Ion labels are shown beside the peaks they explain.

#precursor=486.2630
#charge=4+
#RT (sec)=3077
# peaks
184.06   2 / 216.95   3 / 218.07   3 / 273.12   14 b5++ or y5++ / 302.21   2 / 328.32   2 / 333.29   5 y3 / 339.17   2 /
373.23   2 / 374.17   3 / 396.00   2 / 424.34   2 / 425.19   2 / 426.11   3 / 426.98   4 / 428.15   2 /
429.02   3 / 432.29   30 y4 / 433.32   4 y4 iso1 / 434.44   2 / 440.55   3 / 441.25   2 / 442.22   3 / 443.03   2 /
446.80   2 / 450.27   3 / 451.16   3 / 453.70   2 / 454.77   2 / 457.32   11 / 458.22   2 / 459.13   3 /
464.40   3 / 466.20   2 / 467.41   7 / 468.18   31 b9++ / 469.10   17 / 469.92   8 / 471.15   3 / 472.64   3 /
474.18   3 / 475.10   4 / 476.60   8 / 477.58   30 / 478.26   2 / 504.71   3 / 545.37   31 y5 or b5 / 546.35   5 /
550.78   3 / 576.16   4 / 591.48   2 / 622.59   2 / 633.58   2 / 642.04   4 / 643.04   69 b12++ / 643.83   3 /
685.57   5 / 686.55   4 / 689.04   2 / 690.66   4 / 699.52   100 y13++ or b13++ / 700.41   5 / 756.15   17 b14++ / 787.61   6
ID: DTSLKVPHGEYGIIVDAK (confident)
Formula: C87H140N22O28
Monoisotopic mass: 1941.0207 Da
Precursor mass error: +1.1 ppm
Matched intensity: 58%
Bond coverage: 4 of 17
Residues whose order the peaks leave open: D1-G9, E10-G12, D16-K18

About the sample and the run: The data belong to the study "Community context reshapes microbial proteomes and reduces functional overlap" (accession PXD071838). Protein cleavage by trypsin. For these spectra the fragmentation method was CID. Fragment tolerance: 0.5 m/z.